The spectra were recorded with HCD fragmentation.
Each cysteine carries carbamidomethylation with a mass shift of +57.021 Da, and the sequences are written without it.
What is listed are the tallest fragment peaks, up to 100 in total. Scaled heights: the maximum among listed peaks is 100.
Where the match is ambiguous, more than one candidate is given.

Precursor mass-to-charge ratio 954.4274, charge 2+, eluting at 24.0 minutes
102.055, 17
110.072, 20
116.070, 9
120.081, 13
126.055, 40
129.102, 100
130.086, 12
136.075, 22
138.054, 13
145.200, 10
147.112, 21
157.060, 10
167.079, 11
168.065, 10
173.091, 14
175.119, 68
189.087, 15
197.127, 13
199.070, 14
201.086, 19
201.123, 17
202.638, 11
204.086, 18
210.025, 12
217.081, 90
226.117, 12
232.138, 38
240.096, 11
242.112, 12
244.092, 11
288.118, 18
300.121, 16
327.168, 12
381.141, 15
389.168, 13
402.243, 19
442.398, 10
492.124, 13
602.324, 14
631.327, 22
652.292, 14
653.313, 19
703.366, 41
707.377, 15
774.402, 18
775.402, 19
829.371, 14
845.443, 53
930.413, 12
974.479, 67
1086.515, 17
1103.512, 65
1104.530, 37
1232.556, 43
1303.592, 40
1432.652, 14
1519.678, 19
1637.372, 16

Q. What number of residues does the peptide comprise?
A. Length: 19 residues.

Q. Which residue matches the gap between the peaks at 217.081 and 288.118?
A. Taking the difference yields 71.037, in agreement with alanine (A), residue mass 71.037.

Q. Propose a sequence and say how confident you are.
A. SEATSEAEEEAATAEAVGR, 99%

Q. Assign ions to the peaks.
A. immonium E 102.055, internal-AT 173.091, y1 175.119, a2 189.087, b2-H2O 199.070, internal-EA 201.086, b2 217.081, y2 232.138, b3 288.118, b4 389.168, y4 402.243, y6 602.324, y7 703.366, y8 774.402, y9 845.443, y10 974.479, y11-NH3 1086.515, y11 1103.512, y12 1232.556, y13 1303.592, y14 1432.652, y15 1519.678

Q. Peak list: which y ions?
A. y1, y2, y4, y6, y7, y8, y9, y10, y11, y12, y13, y14 and y15.

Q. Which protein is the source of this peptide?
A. Reticulophagy regulator 2 (RETREG2, Q8NC44), residues 33 to 51.

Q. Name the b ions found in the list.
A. b2, b3 and b4.